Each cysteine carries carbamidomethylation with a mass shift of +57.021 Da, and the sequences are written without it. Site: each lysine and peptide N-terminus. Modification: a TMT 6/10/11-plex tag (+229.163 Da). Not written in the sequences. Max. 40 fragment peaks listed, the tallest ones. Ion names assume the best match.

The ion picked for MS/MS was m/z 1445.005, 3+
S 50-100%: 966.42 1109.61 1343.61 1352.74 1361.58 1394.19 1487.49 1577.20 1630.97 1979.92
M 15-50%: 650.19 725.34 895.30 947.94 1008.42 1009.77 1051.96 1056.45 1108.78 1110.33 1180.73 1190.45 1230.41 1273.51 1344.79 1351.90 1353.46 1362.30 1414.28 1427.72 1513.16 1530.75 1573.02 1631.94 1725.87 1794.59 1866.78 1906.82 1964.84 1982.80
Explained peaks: 1577.20 b25(2+); 1361.58 b9; 1630.97 y12; 1343.61 y10 or y21(2+); 1109.61 y8; 1351.90 b22(2+); 1108.78 b18(2+); 1631.94 y12 iso1; 1230.41 b20(2+); 650.19 b3; 1008.42 y7; 1573.02 y27(2+); 1794.59 b14; 1180.73 y9; 1051.96 b17(2+); 1906.82 y32(2+); 1964.84 b16; 1190.45 y30(3+); 725.34 y4
Putative peptide: YQEDTCYGDAGSAFAVHDLEEDTWYATGILSFDK 90%
Modifications: only the fixed ones
Elemental formula: C188[13C]8H280N42[15N]2O65S
Explained intensity: 49%
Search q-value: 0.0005
Precursor neutral mass: 4331.993 Da
Order taken from the database: Y1-Q2, T5-Y7, G8-D9, A10-F14, A15-V16, L19-E20, E21-D22, T23-Y25, G28-L30, S31-K34

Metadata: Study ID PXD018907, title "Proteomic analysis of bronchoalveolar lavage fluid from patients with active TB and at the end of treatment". The analysed material came from Homo sapiens. Sample conditions: material: bronchoalveolar lavage fluid supernatant; mixed groups: active TB pretreatment and end of treatment in one TMT set; extract: albumin and IgG depleted, C18 StageTip fractionated peptides; fraction: fraction 3. Enzyme used for proteolysis: trypsin. The spectra come from Orbitrap Fusion Lumos, and fragmentation was by CID. Low-resolution MS/MS; allow 0.5 m/z on fragment masses.